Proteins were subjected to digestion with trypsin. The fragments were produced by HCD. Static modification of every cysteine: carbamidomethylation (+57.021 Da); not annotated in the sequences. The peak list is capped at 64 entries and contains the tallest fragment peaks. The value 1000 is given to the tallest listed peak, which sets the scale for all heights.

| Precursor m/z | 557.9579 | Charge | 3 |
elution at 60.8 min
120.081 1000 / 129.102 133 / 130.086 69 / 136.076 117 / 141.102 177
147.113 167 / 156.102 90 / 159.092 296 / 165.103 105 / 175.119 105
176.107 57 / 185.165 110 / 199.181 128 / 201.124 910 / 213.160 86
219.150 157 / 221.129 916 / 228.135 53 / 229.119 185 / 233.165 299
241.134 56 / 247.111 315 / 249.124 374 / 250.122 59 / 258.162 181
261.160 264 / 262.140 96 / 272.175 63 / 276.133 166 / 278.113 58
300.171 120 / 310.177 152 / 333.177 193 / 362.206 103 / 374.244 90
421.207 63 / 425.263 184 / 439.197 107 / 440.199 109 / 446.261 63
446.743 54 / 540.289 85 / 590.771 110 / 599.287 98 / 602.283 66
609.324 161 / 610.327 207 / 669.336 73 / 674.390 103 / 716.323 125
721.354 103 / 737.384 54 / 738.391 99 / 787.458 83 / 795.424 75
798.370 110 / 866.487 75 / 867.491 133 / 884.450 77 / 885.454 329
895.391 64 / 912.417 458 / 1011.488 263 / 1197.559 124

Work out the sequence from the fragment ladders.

The precursor, m/z 557.9579 with charge state 3+, has neutral mass 1670.852 Da.

The y ions, taken from the C-terminus, build up from water plus a proton (19.018):
y1 175.119: +156.101 = R
y3 425.263: +250.144 = tentatively H + L/I, order unknown
y4 540.289: +115.026 = D
y5 669.336: +129.047 = E
y6 798.370: +129.034 = E
y7 912.417: +114.047 = N
y8 1011.488: +99.071 = V
y9 1197.559: +186.071 = W
From the final y ion to the full peptide (MH+): 474.30 = a gap (residues unknown)

The b-ion series, read from the N-terminus, with a start of 1.007 (one proton):
b2 249.124: +248.117 = tentatively F + T, order unknown
b3 362.206: +113.082 = L/I

b 362.206 plus y 1197.559 differs from the neutral mass plus two protons by 113.10 = L/I

Together the steps give [248.117]LLWVNEED[250.144]R, with each open stretch written as its mass. L = Leu or Ile.

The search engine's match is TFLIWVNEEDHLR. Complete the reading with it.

TF accounts for the 248.117 gap (calc. 248.116).
HL accounts for the 250.144 gap (calc. 250.143).
The peptide's calculated mass is 1670.842 Da.

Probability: 0.99
Marked peaks:
175.119,y1 +R
425.263,y3 +HL
540.289,y4 +D
669.336,y5 +E
798.370,y6 +E
912.417,y7 +N
1011.488,y8 +V
1197.559,y9 +W
599.287,y9(2+)
249.124,b2 +TF
362.206,b3 +L
895.391,y7-NH3
590.771,y9-NH3(2+)
221.129,a2
233.165,FL-CO internal
261.160,FL internal
272.175,IW-CO internal
300.171,IW internal
374.244,FLI internal
120.081,Imm-F
159.092,Imm-W